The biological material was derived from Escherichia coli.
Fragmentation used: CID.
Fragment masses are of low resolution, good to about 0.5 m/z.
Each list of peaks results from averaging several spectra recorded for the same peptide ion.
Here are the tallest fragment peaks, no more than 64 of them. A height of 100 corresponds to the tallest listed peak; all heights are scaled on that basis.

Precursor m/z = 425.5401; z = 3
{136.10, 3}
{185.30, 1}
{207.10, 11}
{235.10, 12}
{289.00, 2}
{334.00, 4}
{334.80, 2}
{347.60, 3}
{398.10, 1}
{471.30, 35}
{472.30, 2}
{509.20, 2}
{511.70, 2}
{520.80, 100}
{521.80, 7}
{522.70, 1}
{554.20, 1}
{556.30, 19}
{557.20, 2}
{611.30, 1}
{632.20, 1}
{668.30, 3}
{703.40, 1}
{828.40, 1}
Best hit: YAVLC[Carbamidomethyl]GGGANHR
Assignment confidence: very high, 99%
Modified residues: carbamidomethylation on C5
Theoretical neutral mass: 1273.5986 Da
Matched intensity: 86%
Backbone bonds with an ion: 6 of 11
Protein match: Nicotinate-nucleotide pyrophosphorylase [carboxylating] (nadC, P30011)
Location: 165-176
Order not fixed by the main ion series: G7-R12
Peak identities:
ion	m/z
a2	207.10
b2	235.10
y10^3	347.60
y9^2	471.30
y10-18^2	511.70
y10^2	520.80
y11^2	556.30
y6	611.30
y7	668.30
y8	828.40